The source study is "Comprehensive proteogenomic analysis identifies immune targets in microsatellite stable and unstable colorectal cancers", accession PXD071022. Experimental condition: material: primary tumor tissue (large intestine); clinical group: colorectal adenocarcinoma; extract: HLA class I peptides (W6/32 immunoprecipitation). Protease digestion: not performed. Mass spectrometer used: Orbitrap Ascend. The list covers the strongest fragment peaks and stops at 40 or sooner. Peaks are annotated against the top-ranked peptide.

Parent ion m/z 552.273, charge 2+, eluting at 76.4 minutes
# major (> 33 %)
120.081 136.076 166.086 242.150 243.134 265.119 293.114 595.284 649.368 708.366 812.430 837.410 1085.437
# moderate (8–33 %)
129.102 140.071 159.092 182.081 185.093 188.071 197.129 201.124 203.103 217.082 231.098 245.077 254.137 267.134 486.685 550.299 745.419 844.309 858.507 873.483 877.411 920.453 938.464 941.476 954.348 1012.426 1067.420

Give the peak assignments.
imm(F) (120.081), y1+ (166.086), y2+ (267.134), b5+ (595.284), b6+ (708.366), b7+ (837.410), b8-H2O+ (920.453), b8+ (938.464)

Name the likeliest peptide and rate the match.
HESLQLETF (prob. 0.99)